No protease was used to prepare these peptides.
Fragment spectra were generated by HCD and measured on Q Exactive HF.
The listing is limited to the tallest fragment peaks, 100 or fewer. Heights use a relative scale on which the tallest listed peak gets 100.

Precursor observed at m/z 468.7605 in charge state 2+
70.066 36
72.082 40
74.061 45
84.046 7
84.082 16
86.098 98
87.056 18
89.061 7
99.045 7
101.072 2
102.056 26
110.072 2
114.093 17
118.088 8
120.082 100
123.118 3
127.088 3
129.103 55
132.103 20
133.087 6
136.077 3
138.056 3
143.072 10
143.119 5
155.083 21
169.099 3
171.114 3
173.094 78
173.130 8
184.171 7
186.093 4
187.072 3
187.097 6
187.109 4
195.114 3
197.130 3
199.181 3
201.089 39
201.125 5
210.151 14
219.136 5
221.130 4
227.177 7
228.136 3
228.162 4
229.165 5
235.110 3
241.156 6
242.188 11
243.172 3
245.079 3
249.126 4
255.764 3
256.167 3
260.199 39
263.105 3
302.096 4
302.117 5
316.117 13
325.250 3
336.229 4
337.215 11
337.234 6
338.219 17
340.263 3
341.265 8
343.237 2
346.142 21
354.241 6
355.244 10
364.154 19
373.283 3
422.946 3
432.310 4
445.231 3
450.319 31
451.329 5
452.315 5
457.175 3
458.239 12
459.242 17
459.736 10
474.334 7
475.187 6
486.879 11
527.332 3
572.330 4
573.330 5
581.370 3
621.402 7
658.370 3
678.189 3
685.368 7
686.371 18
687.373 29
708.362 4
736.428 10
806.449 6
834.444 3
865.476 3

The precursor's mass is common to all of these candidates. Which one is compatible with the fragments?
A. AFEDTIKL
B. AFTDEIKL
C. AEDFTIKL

Choice C (AEDFTIKL). The counts of b and y ions that match are 5 for A, 4 for B and 9 for C.

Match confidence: 0.99
Identified fragments: 74.061 -> immonium T | 84.046 -> immonium E-H2O | 84.082 -> immonium K-NH3 | 86.098 -> immonium L/I | 102.056 -> immonium E | 114.093 -> y1-H2O | 120.082 -> immonium F | 132.103 -> y1 | 173.094 -> a2 | 201.089 -> b2 | 242.188 -> y2-H2O | 243.172 -> y2-NH3 | 260.199 -> y2 | 316.117 -> b3 | 343.237 -> int. TIK | 346.142 -> int. DFT-H2O | 364.154 -> int. DFT | 373.283 -> y3 | 474.334 -> y4 | 621.402 -> y5 | 736.428 -> y6 | 865.476 -> y7